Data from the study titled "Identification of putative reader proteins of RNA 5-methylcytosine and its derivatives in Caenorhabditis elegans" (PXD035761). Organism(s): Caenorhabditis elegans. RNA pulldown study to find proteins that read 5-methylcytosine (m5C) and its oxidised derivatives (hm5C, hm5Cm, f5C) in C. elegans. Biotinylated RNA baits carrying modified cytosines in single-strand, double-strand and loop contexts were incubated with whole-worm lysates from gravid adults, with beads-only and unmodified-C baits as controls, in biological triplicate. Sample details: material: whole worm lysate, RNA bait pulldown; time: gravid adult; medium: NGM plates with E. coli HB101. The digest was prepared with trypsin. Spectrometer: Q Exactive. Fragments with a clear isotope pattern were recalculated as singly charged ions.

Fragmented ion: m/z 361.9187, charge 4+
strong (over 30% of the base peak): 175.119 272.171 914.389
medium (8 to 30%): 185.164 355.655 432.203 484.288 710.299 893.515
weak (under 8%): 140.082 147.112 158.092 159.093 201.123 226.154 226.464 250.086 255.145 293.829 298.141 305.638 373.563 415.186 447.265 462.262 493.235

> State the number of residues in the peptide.
The peptide has 11 residues.

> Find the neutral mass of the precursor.
Taking the proton mass 1.00728 off the m/z and then multiplying by 4 gives 1443.646 Da.

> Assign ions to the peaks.
| m/z | ion |
|---|---|
| 175.119 | y1 |
| 272.171 | y2 |
| 432.203 | y3 |
| 298.141 | b4²⁺ |
| 710.299 | b5 |
| 355.655 | b5²⁺ |
| 914.389 | b7 |
| 158.092 | y1-NH3 |
| 255.145 | y2-NH3 |
| 159.093 | imm W |

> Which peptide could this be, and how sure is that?
WRDHDFGVC(+57.02)PR
Probability correct: 99%

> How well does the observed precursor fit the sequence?
From the calculated m/z, 361.9189, an error of -0.6 ppm follows.

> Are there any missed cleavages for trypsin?
Missed cleavage count: 1; located after R2.

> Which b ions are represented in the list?
b4, b5 and b7.